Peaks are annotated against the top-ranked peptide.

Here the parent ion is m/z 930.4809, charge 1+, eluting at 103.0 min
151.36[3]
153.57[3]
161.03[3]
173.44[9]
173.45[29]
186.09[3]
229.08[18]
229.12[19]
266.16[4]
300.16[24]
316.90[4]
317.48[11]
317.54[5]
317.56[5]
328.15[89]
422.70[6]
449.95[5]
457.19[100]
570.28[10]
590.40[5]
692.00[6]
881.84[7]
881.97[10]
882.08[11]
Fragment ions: 457.19 b4, 328.15 b3, 300.16 a3, 229.12 internal EV, 229.08 b2, 570.28 b5
Proposed peptide: (ac)-GEVEISALA
Confidence in the match: 0.95
Chemical formula: C40H67N9O16 | Precursor mass error: +3.3 ppm | Share of listed intensity explained: 67% | Cleavages seen: 4 of 8 | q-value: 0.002 | Protein match: ER membrane protein complex subunit 9 (EMC9, Q9Y3B6) | Protein positions: 2-10 | Species: Homo sapiens | Measured neutral mass: 929.474 Da | Stretches of unproven order: G1-E2, S6-A9

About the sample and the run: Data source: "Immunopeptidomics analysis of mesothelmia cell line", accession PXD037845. organism=Homo sapiens. Sample preparation did not include digestion with a protease. What were the spectra measured on? Orbitrap Fusion.